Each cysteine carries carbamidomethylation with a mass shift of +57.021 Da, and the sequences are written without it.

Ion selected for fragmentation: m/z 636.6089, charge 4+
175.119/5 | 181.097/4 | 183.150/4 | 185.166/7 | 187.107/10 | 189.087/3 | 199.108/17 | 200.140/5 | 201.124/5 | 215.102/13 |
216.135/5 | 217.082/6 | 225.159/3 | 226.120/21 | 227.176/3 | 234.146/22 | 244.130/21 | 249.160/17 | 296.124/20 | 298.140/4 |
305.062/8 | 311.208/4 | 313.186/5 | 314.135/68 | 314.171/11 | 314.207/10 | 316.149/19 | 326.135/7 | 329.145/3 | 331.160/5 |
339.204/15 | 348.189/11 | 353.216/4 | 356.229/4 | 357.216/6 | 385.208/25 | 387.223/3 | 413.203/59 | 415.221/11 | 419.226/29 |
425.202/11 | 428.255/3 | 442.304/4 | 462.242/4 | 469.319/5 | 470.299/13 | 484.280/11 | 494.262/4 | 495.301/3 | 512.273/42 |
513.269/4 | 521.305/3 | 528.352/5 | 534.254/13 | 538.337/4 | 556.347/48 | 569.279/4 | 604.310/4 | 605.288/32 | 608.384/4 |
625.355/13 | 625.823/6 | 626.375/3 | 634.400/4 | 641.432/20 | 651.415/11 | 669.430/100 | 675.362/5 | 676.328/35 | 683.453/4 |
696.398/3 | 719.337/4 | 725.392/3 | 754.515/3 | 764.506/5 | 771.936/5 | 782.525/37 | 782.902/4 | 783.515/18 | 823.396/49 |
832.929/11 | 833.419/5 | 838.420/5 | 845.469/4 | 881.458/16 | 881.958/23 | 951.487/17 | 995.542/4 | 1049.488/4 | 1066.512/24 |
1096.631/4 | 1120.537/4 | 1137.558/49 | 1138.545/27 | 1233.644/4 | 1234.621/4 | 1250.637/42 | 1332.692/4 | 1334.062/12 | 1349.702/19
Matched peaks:
| m/z | ion |
|---|---|
| 234.146 | y2 +SK |
| 348.189 | y3 +N |
| 419.226 | y4 +A |
| 534.254 | y5 +D |
| 605.288 | y6 +A |
| 676.328 | y7 +A |
| 823.396 | y8 +F |
| 951.487 | y9 +K |
| 1066.512 | y10 +D |
| 1137.558 | y11 +A |
| 569.279 | y11^2+ |
| 1250.637 | y12 +I |
| 625.823 | y12^2+ |
| 1349.702 | y13 +V |
| 675.362 | y13^2+ |
| 832.929 | y16^2+ +TDV |
| 881.458 | y17^2+ +P |
| 200.140 | b2 +AK |
| 356.229 | b4 +GV |
| 556.347 | b6 +SL |
| 669.430 | b7 +L |
| 216.135 | y2-H2O |
| 331.160 | y3-NH3 |
| 1049.488 | y10-NH3 |
| 1120.537 | y11-NH3 |
| 1332.692 | y13-NH3 |
| 339.204 | b4-NH3 |
| 538.337 | b6-H2O |
| 651.415 | b7-H2O |
| 764.506 | b8-H2O |
| 528.352 | a6 |
| 641.432 | a7 |
| 181.097 | PT-H2O internal |
| 187.107 | VS internal |
| 189.087 | TD-CO internal |
| 199.108 | PT internal |
| 201.124 | SL internal |
| 215.102 | DV internal |
| 217.082 | TD internal |
| 227.176 | LL internal |
| 244.130 | DK internal |
| 296.124 | PTD-H2O internal |
| 298.140 | TDV-H2O internal |
| 314.135 | PTD internal |
| 314.171 | DVV internal |
| 314.207 | SLL internal |
| 316.149 | TDV internal |
| 329.145 | AADA internal |
| 357.216 | GVSL internal |
| 413.203 | PTDV internal |
| 415.221 | TDVV internal |
| 428.255 | IADK internal |
| 512.273 | PTDVV internal |
| 625.355 | PTDVVI internal |
| 881.958 | y17^2+ isotope |
Match: AKGVSLLLPTDVVIADKFAADANSK, 99%
Modifications: none; Precursor error: +2.3 ppm; Explained intensity: 75%; Bonds covered: 18 of 24; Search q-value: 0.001; Order taken from the database: A1-K2, G3-V4, S5-L6, T10-V12, S24-K25

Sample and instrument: Proteolysis was carried out with trypsin. For these measurements the instrument was Q Exactive HF and fragmentation was done by HCD.